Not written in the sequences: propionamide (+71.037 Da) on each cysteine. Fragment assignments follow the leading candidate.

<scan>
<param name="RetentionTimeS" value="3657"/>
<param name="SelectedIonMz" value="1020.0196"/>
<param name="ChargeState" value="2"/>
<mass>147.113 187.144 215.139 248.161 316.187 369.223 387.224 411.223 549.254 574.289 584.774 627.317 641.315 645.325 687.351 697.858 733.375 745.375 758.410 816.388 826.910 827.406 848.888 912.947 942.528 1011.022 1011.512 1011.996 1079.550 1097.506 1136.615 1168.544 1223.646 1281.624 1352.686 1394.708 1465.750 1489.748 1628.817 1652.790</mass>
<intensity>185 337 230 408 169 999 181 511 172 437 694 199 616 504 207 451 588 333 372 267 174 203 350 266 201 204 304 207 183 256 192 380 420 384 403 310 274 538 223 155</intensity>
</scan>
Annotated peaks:
147.113	y1
187.144	a2
215.139	b2
248.161	y2
316.187	b3
387.224	b4
411.223	y3
549.254	b10^2
574.289	y4
584.774	b11^2
627.317	y5-H2O
641.315	b12^2
645.325	y5
687.351	b6
697.858	b13^2
733.375	b14^2
745.375	y13^2
758.410	y6
816.388	b7
826.910	y14^2
827.406	y14^2+i
912.947	y16^2
942.528	y8
1011.022	p-H2O^2
1011.512	p-NH3^2
1097.506	b10
1136.615	y10
1168.544	b11
1223.646	y11
1281.624	b12
1352.686	y12
1394.708	b13
1465.750	b14
1489.748	y13
1628.817	b15
Peptide matches:
- TITAYHESGHAIIAYYTK: firm, 99%
Modified residues: none; Calculated mass: 2038.0160 Da; Organism: Homo sapiens; Residues the ladder does not order: T1-I2, G9-H10

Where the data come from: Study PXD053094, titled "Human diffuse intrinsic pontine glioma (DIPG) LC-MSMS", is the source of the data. The origin of the sample is Homo sapiens. Sample details: material: anti-Flag immunoprecipitate from whole-cell lysate; extract: Flag affinity pull-down, SDS-PAGE gel bands. Enzymatic digestion was performed using trypsin. Spectra from Q Exactive HF, fragmentation method HCD.